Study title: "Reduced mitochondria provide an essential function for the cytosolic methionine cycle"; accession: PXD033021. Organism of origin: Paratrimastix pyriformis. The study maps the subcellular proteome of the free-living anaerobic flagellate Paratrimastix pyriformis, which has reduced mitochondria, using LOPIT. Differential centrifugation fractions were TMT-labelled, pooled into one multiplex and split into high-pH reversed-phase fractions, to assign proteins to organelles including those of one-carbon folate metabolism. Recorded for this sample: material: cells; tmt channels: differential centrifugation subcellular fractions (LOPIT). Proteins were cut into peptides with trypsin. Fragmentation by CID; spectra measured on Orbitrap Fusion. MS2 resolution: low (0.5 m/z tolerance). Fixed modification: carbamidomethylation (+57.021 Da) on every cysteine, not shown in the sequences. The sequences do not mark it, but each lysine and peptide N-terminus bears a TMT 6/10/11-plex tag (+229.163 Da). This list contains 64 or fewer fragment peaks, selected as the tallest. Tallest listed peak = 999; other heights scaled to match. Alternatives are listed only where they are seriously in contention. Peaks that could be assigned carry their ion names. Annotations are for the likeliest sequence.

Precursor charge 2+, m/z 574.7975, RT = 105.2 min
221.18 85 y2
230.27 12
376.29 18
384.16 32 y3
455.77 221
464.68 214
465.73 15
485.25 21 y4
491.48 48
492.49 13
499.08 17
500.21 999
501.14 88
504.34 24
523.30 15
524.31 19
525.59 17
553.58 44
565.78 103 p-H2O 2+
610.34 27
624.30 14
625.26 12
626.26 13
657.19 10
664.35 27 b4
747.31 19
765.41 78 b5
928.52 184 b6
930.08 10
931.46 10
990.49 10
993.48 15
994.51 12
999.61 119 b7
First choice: VYTATYAM
ID confidence: 99%
Mods: only the fixed ones
Molecular formula: C50[13C]4H82N9[15N]O15S
Mass error: +1.6 ppm
Share of listed intensity explained: 25%
From protein: 26S proteasome non-ATPase regulatory subunit 6 (PAPYR_412, A0ABQ8UVM7)
Position in protein: 320-327
Cleavage: one end was not made by the enzyme
Order not shown by the fragments: V1-A4